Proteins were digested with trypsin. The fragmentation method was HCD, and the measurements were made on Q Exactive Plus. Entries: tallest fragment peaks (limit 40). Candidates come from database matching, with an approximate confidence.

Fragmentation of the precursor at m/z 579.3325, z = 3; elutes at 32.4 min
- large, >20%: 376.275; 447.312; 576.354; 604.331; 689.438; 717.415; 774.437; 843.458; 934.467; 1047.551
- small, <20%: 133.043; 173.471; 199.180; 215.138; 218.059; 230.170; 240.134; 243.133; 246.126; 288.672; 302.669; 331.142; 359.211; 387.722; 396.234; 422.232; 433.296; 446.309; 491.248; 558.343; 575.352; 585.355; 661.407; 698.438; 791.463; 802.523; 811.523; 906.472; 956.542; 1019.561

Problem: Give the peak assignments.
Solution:
| m/z | ion |
|---|---|
| 133.043 | imm. C(cam) |
| 215.138 | int(TL) |
| 218.059 | int(GC[Carbamidomethyl]) |
| 230.170 | tag ion |
| 243.133 | int(IE) |
| 331.142 | int(IGC[Carbamidomethyl]) |
| 376.275 | y1 |
| 447.312 | y2 |
| 491.248 | b2 |
| 558.343 | y3-H2O |
| 576.354 | y3 |
| 604.331 | b3 |
| 689.438 | y4 |
| 717.415 | b4 |
| 774.437 | b5 |
| 802.523 | y5 |
| 906.472 | a6 |
| 934.467 | b6 |
| 1019.561 | a7 |
| 1047.551 | b7 |

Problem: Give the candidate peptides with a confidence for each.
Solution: [TMT6plex]-C[Carbamidomethyl]TLIGC[Carbamidomethyl]LIEAK[TMT6plex] (confidence 99%)

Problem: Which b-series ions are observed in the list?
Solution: b2, b3, b4, b5, b6 and b7.

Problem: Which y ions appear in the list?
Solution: y1, y2, y3, y4 and y5.

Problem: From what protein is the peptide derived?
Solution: Hydrolase-like protein (CTHT_0049390, G0SB94, Chaetomium thermophilum), residues 70 to 80.